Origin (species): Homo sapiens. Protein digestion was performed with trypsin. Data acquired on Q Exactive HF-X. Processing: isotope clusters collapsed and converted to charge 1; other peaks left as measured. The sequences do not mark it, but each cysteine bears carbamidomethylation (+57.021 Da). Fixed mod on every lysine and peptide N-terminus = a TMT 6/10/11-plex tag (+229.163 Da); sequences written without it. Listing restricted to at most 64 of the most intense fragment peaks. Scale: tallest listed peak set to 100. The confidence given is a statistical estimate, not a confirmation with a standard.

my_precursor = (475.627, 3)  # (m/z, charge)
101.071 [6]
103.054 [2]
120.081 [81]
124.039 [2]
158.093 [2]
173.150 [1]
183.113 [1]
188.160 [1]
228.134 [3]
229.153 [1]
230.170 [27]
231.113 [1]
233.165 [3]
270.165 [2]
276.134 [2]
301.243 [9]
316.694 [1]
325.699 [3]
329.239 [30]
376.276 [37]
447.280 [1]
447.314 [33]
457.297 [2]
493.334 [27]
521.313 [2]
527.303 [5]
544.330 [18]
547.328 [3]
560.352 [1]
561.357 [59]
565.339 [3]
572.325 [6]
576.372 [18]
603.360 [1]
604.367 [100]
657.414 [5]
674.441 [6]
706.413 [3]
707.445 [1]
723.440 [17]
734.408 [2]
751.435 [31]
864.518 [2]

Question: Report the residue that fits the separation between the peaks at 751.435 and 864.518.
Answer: A gap of 113.083 fits leucine or isoleucine (L/I), residue mass 113.084.

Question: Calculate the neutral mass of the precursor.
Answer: Evaluating 3 × (m/z − 1.00728) gives 1423.859 Da.

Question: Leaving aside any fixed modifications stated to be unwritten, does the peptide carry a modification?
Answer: Nope.

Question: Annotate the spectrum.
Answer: y1+ = 376.276 | y2+ = 447.314 | y3+ = 561.357 | y4+ = 674.441 | b1+ = 329.239 | b3+ = 604.367 | b4+ = 751.435 | b5+ = 864.518 | y3-NH3+ = 544.330 | y4-NH3+ = 657.414 | b4-NH3+ = 734.408 | a1+ = 301.243 | a3+ = 576.372 | a4+ = 723.440 | internal LN = 228.134 | internal FQ = 276.134 | immonium Q = 101.071 | immonium F = 120.081 | whole tag = 230.170

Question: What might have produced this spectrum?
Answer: VFQFLNAK (98%)

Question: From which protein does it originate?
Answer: Large ribosomal subunit protein eL24 (RPL24, P83731), residues 28 to 35.

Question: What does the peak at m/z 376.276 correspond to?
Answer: Peak m/z 376.276 -> y1+: the last residue (K), charge 1+.

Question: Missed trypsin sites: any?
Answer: No site was missed.